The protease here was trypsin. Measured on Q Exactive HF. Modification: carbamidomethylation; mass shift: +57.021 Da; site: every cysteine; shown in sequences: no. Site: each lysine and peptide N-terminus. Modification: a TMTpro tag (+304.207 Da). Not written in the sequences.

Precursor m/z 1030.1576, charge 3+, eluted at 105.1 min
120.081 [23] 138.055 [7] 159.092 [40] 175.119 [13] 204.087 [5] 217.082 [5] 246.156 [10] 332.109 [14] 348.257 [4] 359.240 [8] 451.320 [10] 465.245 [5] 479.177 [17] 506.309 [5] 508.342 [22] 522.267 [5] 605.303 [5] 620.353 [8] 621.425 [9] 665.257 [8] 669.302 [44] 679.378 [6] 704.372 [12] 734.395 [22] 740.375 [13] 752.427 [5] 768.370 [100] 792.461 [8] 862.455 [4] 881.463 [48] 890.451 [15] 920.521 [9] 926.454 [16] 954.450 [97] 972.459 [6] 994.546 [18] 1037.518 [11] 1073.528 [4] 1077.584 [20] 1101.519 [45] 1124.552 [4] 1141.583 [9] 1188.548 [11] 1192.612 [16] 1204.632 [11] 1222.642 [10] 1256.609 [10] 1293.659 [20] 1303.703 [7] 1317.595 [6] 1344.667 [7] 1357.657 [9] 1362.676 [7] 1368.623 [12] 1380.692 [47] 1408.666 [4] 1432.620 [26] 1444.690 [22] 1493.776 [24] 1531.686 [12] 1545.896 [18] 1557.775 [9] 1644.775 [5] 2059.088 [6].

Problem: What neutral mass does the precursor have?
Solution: In daltons, 3087.451, from (m/z − 1.00728) × 3.

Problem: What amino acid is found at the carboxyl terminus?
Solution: Arginine [R].

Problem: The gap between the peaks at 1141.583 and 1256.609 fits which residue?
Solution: Gap 115.026: aspartate (D), residue mass 115.027.

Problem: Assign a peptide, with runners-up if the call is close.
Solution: CGM(ox)VWFSEDVLSTDM(ox)IFNNFLAR
Probability: 99%

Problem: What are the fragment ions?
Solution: 175.119 (y1), 246.156 (y2), 359.240 (y3), 506.309 (y4), 620.353 (y5), 734.395 (y6), 881.463 (y7), 994.546 (y8), 1141.583 (y9), 1256.609 (y10), 1357.657 (y11), 1444.690 (y12), 1557.775 (y13), 465.245 (b1), 522.267 (b2), 669.302 (b3), 768.370 (b4), 954.450 (b5), 1101.519 (b6), 1188.548 (b7), 1317.595 (b8), 1432.620 (b9), 1531.686 (b10), 1644.775 (b11), 1077.584 (y9-CH4SO), 1124.552 (y9-NH3), 1192.612 (y10-CH4SO), 1293.659 (y11-CH4SO), 1380.692 (y12-CH4SO), 1493.776 (y13-CH4SO), 605.303 (b3-CH4SO), 704.372 (b4-CH4SO), 890.451 (b5-CH4SO), 1037.518 (b6-CH4SO), 1368.623 (b9-CH4SO), 740.375 (a4), 926.454 (a5), 1073.528 (a6), 217.082 (internal-SE), 332.109 (internal-SED), 479.177 (internal-FSED), 120.081 (immonium F), 159.092 (immonium W)

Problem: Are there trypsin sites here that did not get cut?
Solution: Count: 0.